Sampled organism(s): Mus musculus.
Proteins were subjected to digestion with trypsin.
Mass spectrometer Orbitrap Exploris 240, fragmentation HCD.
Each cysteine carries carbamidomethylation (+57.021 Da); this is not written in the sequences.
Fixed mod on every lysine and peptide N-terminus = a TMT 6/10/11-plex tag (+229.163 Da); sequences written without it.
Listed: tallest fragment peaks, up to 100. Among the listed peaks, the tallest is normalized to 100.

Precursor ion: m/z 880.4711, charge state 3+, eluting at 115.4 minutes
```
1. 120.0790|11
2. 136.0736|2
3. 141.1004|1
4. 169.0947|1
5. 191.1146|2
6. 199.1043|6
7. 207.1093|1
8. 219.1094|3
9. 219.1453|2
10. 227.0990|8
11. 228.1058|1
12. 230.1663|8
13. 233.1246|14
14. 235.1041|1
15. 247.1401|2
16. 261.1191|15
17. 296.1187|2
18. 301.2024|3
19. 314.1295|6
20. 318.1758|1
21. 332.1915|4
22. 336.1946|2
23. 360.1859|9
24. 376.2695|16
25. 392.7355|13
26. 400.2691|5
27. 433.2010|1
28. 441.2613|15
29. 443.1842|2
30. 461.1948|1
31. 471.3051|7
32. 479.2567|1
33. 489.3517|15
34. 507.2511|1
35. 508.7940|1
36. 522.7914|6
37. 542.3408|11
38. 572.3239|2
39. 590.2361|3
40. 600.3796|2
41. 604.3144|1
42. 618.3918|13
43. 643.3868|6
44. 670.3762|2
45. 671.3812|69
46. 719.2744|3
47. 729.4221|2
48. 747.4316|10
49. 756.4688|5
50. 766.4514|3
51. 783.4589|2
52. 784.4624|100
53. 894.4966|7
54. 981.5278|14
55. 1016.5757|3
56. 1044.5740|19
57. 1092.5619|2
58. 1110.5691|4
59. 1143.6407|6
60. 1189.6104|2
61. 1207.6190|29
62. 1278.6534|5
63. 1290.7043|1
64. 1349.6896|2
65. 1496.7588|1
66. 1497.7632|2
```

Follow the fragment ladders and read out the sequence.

The precursor, m/z 880.4711 with charge state 3+, has neutral mass 2638.391 Da.

For the y series, read from the C-terminus and start from water plus a proton (19.018):
y1 376.2695: +357.2517 = K(+229.16)
y2 489.3517: +113.0822 = L/I
y3 618.3918: +129.0401 = E
y4 747.4316: +129.0398 = E
y5 894.4966: +147.0650 = F
y6 981.5278: +87.0312 = S
y7 1110.5691: +129.0413 = E
y8 1207.6190: +97.0499 = P
y9 1278.6534: +71.0344 = A
y10 1349.6896: +71.0362 = A
y11 1496.7588: +147.0692 = F
End of the y ladder to MH+: 1142.64 = residues left unassigned

Take a proton (1.007) as the start and read the b series from the N-terminus:
b1 301.2024: +300.1951 = A with the terminal +229.16
b2 400.2691: +99.0667 = V
b3 471.3051: +71.0360 = A
b4 542.3408: +71.0357 = A
b5 671.3812: +129.0404 = E
b6 784.4624: +113.0812 = L/I
b8 1044.5740: +260.1116 = a gap that may be L/I + M(+15.99), or P + Y (this step gives no order)
b9 1143.6407: +99.0667 = V
b10 1290.7043: +147.0636 = F

From these steps alone: AVAAEL<gap 260.1116>VFAAPESFEELK. I and L are not distinguished.

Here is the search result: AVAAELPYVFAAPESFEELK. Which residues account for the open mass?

The gap of 260.1116 is PY, calculated 260.116.
Its calculated mass is 2638.430 Da, and the precursor gives 2638.391.

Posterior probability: 99%
Peak assignments:
mz,ion
120.0790,Imm-F
136.0736,Imm-Y
141.1004,int. AP-CO
169.0947,int. AP
191.1146,int. FA-CO
199.1043,int. PE-CO
207.1093,int. SF-CO
219.1094,int. FA
219.1453,int. VF-CO
227.0990,int. PE
230.1663,whole tag
233.1246,int. PY-CO
235.1041,int. SF
247.1401,int. VF
261.1191,int. PY
296.1187,int. PES-H2O
301.2024,b1
314.1295,int. PES
318.1758,int. VFA
360.1859,int. PYV
376.2695,y1
400.2691,b2
461.1948,int. PESF
471.3051,b3
489.3517,y2
507.2511,int. PYVF
542.3408,b4
590.2361,int. PESFE
600.3796,y3-H2O
604.3144,y8 2+
618.3918,y3
643.3868,a5
671.3812,b5
719.2744,int. PESFEE
729.4221,y4-H2O
747.4316,y4
756.4688,a6
766.4514,b6-H2O
784.4624,b6
894.4966,y5
981.5278,y6
1016.5757,a8
1044.5740,b8
1092.5619,y7-H2O
1110.5691,y7
1143.6407,b9
1189.6104,y8-H2O
1207.6190,y8
1278.6534,y9
1290.7043,b10
1349.6896,y10
1496.7588,y11
1497.7632,y11 isotope